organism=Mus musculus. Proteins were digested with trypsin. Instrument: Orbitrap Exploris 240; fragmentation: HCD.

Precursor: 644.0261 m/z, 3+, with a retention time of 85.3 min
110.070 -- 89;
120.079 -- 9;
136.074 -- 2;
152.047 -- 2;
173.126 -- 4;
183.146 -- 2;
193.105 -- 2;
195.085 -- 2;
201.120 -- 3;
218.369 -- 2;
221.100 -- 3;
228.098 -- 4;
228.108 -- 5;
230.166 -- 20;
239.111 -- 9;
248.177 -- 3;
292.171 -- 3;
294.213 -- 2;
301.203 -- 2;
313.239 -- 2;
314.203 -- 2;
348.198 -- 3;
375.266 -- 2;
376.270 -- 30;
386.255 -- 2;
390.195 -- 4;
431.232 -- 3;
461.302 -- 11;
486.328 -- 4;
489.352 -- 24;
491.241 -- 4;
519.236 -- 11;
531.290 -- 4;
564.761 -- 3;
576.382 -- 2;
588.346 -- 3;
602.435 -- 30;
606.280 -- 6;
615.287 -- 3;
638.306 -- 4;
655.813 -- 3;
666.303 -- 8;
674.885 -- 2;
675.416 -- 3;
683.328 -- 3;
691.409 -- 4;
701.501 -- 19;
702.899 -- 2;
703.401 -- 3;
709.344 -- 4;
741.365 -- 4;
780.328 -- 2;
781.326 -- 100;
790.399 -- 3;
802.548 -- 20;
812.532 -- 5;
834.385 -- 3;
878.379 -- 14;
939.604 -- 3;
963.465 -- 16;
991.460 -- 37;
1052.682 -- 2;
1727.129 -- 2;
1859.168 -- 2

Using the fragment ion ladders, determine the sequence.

Since the precursor at m/z 644.0261 has charge 3+, its neutral mass is 1929.056 Da.

y-ion ladder, read starting at the C-terminus, from H2O plus a proton (19.018):
y1 376.270: +357.252 = K(+229.16)
y2 489.352: +113.082 = L/I
y3 602.435: +113.083 = L/I
y4 701.501: +99.066 = V
y5 802.548: +101.047 = T
y6 939.604: +137.056 = H
y7 1052.682: +113.078 = L/I
Gap from the last y ion to MH+: 877.38 = residues left unassigned

b ions, from the N-terminus, starting at a proton (1.007):
b1 390.195: +389.188 = C(+57.02) with the terminal +229.16
b2 519.236: +129.041 = E
b3 666.303: +147.067 = F
b4 781.326: +115.023 = D
b5 878.379: +97.053 = P
b6 991.460: +113.081 = L/I

This spectrum was matched to [TMT6plex]-C[Carbamidomethyl]EFDPLHTVLLK[TMT6plex], which has a computed mass of 1929.080 Da. Caveat: nothing in these steps tells L from I.

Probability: 99%
Assignments: 110.070 is H immonium, 120.079 is F immonium, 173.126 is TV-CO internal, 201.120 is TV internal, 221.100 is HT-H2O internal, 230.166 is intact tag, 239.111 is HT internal, 314.203 is TVL internal, 348.198 is PLH internal, 376.270 is y1, 390.195 is b1, 461.302 is y6-H2O++, 489.352 is y2, 491.241 is a2, 519.236 is b2, 564.761 is b7++, 602.435 is y3, 606.280 is b8-H2O++, 615.287 is b8++, 638.306 is a3, 655.813 is b9-H2O++, 666.303 is b3, 701.501 is y4, 781.326 is b4, 802.548 is y5, 878.379 is b5, 939.604 is y6, 963.465 is a6, 991.460 is b6, 1052.682 is y7